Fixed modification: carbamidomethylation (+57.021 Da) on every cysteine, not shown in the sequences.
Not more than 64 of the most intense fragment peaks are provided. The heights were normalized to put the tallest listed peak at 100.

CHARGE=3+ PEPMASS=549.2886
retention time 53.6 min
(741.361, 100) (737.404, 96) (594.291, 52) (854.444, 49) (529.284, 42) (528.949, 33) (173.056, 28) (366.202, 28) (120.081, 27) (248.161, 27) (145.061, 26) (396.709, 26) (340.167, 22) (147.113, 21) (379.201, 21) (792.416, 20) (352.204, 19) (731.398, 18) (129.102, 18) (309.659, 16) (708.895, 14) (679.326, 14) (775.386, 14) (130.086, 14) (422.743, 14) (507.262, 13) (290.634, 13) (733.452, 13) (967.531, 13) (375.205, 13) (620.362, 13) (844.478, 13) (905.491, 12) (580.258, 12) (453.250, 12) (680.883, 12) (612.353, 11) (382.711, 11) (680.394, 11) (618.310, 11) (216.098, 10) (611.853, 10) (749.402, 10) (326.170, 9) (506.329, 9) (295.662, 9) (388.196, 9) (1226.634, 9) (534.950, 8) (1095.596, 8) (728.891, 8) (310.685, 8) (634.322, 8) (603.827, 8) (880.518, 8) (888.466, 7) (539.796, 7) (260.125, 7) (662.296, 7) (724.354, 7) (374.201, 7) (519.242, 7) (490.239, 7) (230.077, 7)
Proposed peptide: (carb)-EGGHRVLIFSQMTK 99%
Modified residues: carbamylation on the N-terminus; Elemental formula: C71H116N22O21S; Species: Homo sapiens; Residues whose order the peaks leave open: G3-H4
Annotated peaks:
mz,ion
120.081,immonium F
129.102,y1-H2O
130.086,y1-NH3
145.061,a1
147.113,y1
173.056,b1
216.098,int(SQ)
230.077,b2
248.161,y2
290.634,b5²⁺
340.167,b6²⁺
379.201,y3
388.196,b7-NH3²⁺
396.709,b7²⁺
453.250,b8²⁺
490.239,y4-NH3
507.262,y4
580.258,b5
594.291,y5
611.853,y10²⁺
612.353,y10²⁺+i
662.296,b6-NH3
679.326,b6
708.895,y12²⁺
728.891,y13-NH3²⁺
737.404,y13²⁺
741.361,y6
775.386,b7-NH3
792.416,b7
854.444,y7
888.466,b8-NH3
905.491,b8
967.531,y8

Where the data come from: The sample derives from Homo sapiens. Sample details: strain: U2OS; treatment: hydroxyurea; time: 2 h; extract: His10-SUMO-2 conjugate purification (denaturing). Enzyme used for proteolysis: trypsin. The peptide ions were fragmented by HCD.